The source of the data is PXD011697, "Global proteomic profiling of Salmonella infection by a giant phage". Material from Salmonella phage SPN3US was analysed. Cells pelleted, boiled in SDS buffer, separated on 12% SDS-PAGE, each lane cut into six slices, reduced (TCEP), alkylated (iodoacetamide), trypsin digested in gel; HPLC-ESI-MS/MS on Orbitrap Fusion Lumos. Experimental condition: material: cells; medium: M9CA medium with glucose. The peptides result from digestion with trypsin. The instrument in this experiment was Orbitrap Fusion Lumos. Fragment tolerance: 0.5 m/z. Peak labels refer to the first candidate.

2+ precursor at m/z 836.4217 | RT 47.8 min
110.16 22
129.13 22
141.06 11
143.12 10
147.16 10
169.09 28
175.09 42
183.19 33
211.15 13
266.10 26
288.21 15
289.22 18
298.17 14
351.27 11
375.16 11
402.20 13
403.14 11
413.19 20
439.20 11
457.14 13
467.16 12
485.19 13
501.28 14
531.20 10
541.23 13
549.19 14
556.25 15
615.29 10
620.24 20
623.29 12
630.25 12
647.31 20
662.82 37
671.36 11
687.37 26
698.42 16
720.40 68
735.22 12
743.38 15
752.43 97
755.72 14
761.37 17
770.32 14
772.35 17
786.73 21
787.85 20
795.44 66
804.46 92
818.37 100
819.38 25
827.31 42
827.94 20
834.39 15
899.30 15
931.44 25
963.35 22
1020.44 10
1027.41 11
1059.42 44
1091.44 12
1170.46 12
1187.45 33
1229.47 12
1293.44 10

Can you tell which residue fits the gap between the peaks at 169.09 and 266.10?
Measured gap 97.01 versus residue mass 97.05: a match to proline (P).

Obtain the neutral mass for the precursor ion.
1670.829 Da, which is the difference m/z − 1.00728 multiplied by 2.

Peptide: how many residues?
15 residues.

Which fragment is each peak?
175.09 [y1], 289.22 [y2], 549.19 [y4], 620.24 [y5], 735.22 [y6], 834.39 [y7], 963.35 [y8], 1091.44 [y9], 1293.44 [y11], 647.31 [y11^2], 752.43 [y13^2], 169.09 [b2], 266.10 [b3], 531.20 [y4-H2O], 141.06 [a2], 351.27 [a4], 827.31 [parent-H2O^2]

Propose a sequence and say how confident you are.
* PAPISDKEVDAIM[Oxidation]NR (confidence 99%)

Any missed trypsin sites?
The sequence shows 1: after K7.

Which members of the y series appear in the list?
y1, y2, y4, y5, y6, y7, y8, y9, y11 and y13.